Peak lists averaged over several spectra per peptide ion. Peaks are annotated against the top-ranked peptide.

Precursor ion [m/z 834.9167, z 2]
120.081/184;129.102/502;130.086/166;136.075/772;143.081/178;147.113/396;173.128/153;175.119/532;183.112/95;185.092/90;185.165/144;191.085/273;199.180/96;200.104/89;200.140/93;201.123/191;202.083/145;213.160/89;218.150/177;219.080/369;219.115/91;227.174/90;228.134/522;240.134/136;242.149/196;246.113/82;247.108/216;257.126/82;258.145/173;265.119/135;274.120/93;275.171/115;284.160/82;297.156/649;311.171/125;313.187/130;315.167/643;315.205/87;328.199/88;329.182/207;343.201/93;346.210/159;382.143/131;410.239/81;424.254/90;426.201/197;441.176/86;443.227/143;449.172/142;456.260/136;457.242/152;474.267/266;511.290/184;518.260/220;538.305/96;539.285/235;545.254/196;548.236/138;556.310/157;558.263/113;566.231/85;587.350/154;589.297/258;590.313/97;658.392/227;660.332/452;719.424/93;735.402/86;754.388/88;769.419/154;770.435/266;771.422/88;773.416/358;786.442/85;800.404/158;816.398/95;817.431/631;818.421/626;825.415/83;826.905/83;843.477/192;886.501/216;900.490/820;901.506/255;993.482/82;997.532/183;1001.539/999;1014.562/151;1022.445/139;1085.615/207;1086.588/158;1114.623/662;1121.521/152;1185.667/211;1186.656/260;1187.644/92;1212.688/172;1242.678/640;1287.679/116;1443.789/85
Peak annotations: 147.113 (y1 +K), 275.171 (y2 +Q), 518.260 (y4 +NE), 589.297 (y5 +A), 660.332 (y6 +A), 773.416 (y7 +L), 886.501 (y8 +L), 1014.562 (y9 +Q), 1085.615 (y10 +A), 1186.656 (y11 +T), 1287.679 (y12 +T), 219.080 (b2 +SM), 382.143 (b3 +Y), 129.102 (y1-H2O), 130.086 (y1-NH3), 258.145 (y2-NH3), 997.532 (y9-NH3), 566.231 (b5-H2O), 191.085 (a2), 257.126 (AAN internal), 313.187 (AQL internal), 136.075 (Y immonium), 1187.644 (y11+i)
Leading candidate: SMYTTAQLLAANEQK (0.99)
Calculated mass: 1667.8189 Da; Order not shown by the fragments: S1-M2, N12-E13

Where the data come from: Species sampled: Escherichia coli. Fragmentation technique: HCD.